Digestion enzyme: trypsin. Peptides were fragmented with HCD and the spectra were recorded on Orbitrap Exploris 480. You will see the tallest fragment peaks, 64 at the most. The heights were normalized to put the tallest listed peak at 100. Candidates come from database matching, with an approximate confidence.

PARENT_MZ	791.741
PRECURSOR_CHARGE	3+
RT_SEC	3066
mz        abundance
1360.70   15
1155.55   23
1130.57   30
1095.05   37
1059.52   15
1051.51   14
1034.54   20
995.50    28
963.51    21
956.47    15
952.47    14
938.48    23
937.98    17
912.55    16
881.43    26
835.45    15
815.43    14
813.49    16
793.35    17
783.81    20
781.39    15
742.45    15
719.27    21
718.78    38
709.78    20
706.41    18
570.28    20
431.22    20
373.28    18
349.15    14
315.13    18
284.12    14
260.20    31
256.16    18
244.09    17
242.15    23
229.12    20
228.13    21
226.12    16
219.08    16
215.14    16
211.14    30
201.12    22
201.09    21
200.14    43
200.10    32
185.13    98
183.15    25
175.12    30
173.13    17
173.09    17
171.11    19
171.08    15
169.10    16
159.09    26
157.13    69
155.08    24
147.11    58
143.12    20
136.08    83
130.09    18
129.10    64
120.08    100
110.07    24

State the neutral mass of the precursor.
2372.201 Da, the result of (m/z minus 1.00728) times 3.

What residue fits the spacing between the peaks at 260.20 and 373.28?
The residue matching the gap of 113.08 is leucine or isoleucine (L/I), residue mass 113.08.

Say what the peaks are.
* 147.11 = y1
* 260.20 = y2
* 373.28 = y3
* 706.41 = y6
* 835.45 = y7
* 963.51 = y8
* 1034.54 = y9
* 881.43 = y16++
* 937.98 = y17++
* 995.50 = y18++
* 1059.52 = y19++
* 1095.05 = y20++
* 1130.57 = y21++
* 185.13 = b2
* 256.16 = b3
* 129.10 = y1-H2O
* 130.09 = y1-NH3
* 157.13 = a2
* 315.13 = internal AQD
* 120.08 = immonium F
* 938.48 = y17++ isotope

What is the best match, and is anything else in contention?
LAAQDLAERDANAAQEAFDILK - high, 99%

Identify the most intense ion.
At m/z 120.08: immonium F, corresponding to the immonium ion of phenylalanine.

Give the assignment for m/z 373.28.
m/z 373.28 is labelled y3, which refers to the last 3 residues (ILK), charge 1+.

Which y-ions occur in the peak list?
y1, y2, y3, y6, y7, y8, y9, y16, y17, y18, y19, y20 and y21.